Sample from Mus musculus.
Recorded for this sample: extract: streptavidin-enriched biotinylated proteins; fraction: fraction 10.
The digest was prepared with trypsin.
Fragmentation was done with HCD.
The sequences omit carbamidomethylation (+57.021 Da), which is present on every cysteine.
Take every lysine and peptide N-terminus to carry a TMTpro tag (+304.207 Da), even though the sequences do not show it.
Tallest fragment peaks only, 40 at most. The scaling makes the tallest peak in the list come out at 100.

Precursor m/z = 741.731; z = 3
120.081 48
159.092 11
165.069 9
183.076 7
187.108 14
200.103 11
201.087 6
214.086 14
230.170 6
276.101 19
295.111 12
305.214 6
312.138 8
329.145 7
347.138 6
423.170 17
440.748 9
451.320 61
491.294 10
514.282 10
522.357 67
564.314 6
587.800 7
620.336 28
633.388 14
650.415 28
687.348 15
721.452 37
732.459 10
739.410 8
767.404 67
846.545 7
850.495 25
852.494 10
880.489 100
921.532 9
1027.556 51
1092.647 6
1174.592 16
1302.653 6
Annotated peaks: b4+ at 880.489, b3+ at 767.404, y2+ at 522.357, y1+ at 451.320, b5+ at 1027.556, immonium F at 120.081, y4+ at 721.452, y3+ at 650.415, b2+ at 620.336, y5+ at 850.495, internal M[Oxidation]Q at 276.101, internal FM[Oxidation]Q at 423.170, b6+ at 1174.592, y3-NH3+ at 633.388, internal FM[Oxidation] at 295.111, immonium W at 159.092, internal QA at 200.103, b1+ at 491.294, a4+ at 852.494, y6+ at 921.532, a3+ at 739.410, internal AE-H2O at 183.076, internal QAE at 329.145, internal M[Oxidation]QA at 347.138, whole tag at 305.214, internal AE at 201.087, b7+ at 1302.653
Candidate: WEFIFM[Oxidation]QAEAQAK
ID confidence: firm, 99%
Mods: oxidation on M6 | Calculated mass: 2222.1691 Da | Matched intensity: 85% | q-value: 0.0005 | Protein match: Regulator of G-protein signaling 7 (Rgs7, O54829) | Residues: 164-176 | Organism: Mus musculus | Measured neutral mass: 2222.171 Da | Order not shown by the fragments: none